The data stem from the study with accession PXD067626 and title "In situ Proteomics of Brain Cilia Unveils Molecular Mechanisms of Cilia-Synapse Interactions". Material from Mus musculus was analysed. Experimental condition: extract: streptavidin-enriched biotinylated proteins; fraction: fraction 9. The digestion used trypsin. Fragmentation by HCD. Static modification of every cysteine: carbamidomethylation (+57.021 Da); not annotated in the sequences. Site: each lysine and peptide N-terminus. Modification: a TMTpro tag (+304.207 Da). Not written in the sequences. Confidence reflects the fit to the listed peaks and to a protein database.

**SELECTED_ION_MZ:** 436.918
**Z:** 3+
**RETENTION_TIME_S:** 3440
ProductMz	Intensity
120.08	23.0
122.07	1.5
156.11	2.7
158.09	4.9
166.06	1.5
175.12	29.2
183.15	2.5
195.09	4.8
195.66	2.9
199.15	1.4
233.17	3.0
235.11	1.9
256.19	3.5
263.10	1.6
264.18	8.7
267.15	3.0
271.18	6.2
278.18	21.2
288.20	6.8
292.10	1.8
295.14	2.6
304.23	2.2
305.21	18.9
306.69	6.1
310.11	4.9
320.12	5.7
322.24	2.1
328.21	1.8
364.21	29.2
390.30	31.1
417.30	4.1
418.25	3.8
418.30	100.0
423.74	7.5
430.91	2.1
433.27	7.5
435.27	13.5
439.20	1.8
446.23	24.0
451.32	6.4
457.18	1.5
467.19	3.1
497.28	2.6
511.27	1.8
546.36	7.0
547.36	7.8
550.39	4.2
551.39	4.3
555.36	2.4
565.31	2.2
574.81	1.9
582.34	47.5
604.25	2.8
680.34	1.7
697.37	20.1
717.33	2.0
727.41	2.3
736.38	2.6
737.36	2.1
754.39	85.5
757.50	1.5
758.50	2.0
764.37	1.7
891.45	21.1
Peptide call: IHGDFFIR
Estimated confidence: confident, 99%
Alternative assignments: none in contention
PTMs: only the fixed ones
Formula: C56[13C]7H94N14[15N]2O14
Calculated mass: 1307.7311 Da
Share of listed intensity explained: 84%
Cleavages seen: 7 of 7
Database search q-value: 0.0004
Protein match: Acyl-CoA:lysophosphatidylglycerol acyltransferase 1 (Lpgat1, Q91YX5)
Neutral mass: 1307.732 Da
Residues the ladder does not order: none
Labelled peaks: 120.08 is imm F, 158.09 is y1-NH3, 175.12 is y1, 195.09 is int(HG), 235.11 is int(DF-CO), 263.10 is int(DF), 267.15 is int(FF-CO), 271.18 is y2-NH3, 278.18 is b2++, 288.20 is y2, 295.14 is int(FF), 305.21 is intact tag, 306.69 is b3++, 310.11 is int(HGD), 320.12 is int(GDF), 364.21 is b4++, 390.30 is a1, 418.25 is y3-NH3, 418.30 is b1, 430.91 is precursor-H2O+++, 435.27 is y3, 446.23 is y7++, 457.18 is int(HGDF), 467.19 is int(GDFF), 511.27 is b6++, 555.36 is b2, 565.31 is y4-NH3, 582.34 is y4, 680.34 is y5-NH3, 697.37 is y5, 727.41 is b4, 736.38 is y6-H2O, 737.36 is y6-NH3, 754.39 is y6, 891.45 is y7